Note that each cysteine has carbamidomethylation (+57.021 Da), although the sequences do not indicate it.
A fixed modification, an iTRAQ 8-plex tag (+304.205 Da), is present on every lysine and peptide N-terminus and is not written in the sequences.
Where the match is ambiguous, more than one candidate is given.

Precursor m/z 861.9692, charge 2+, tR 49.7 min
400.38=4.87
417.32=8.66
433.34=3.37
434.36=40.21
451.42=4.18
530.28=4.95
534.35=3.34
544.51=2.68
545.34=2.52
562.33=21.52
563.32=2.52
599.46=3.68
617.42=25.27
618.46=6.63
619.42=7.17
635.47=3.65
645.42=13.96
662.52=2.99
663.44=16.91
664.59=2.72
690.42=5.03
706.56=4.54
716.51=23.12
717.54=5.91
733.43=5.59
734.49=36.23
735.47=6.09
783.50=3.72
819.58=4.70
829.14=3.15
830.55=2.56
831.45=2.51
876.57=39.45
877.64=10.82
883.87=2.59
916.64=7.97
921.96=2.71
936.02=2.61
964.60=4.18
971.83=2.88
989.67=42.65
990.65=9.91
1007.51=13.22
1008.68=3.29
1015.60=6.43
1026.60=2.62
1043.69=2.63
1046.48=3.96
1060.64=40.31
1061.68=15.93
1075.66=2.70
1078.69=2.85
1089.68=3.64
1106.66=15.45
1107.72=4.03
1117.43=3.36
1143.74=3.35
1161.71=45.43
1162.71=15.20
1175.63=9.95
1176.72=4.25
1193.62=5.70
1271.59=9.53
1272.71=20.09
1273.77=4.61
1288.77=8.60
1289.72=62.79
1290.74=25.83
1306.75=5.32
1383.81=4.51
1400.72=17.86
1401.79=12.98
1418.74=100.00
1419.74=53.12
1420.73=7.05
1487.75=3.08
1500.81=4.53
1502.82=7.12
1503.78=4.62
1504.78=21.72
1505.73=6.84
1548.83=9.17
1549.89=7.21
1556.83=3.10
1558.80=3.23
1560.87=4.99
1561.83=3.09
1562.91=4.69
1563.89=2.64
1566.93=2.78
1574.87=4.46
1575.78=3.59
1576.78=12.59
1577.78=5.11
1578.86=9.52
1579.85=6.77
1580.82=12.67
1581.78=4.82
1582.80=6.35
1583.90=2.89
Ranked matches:
1. EQTALCVSILER (near certain, 99%)
Mods: only the fixed ones | Calculated monoisotopic mass: 1721.9289 Da | Error: -2.9 ppm | Explained intensity: 60% | Backbone bonds with an ion: 10 of 11 | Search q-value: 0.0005 | From protein: 26S proteasome non-ATPase regulatory subunit 5 (Psmd5, G3V8G2) | Residues: 59-70
What each peak is:
ion	m/z
y3+	417.32
y5+	617.42
y7+	876.57
y8+	989.67
y9+	1060.64
y10+	1161.71
y11+	1289.72
b1+	434.36
b2+	562.33
b3+	663.44
b4+	734.49
b6+	1007.51
b7+	1106.66
b8+	1193.62
b9+	1306.75
b11+	1548.83
y3-NH3+	400.38
y5-H2O+	599.46
y9-NH3+	1043.69
y10-H2O+	1143.74
y11-NH3+	1272.71
b3-H2O+	645.42
b5-NH3+	830.55
b7-NH3+	1089.68
b8-H2O+	1175.63
b9-H2O+	1288.77
a2+	534.35
a3+	635.47
a4+	706.56
a5+	819.58
a7+	1078.69
y6+ or b4-H2O+	716.51
b2+ M+1	563.32
y5+ M+1	618.46
b3+ M+1	664.59
b4+ M+1	735.47
y7+ M+1	877.64
y8+ M+1	990.65
b6+ M+1	1008.68
y9+ M+1	1061.68
b7+ M+1	1107.72
y10+ M+1	1162.71
y11-NH3+ M+1	1273.77
y11+ M+1	1290.74
b11+ M+1	1549.89

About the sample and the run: Source species: Rattus rattus. Sample details: material: INS-1E insulinoma cells; strain: INS-1E. Digest: trypsin. Mass spectrometer LTQ Orbitrap Velos, fragmentation CID. Fragment masses are of low resolution, good to about 0.5 m/z.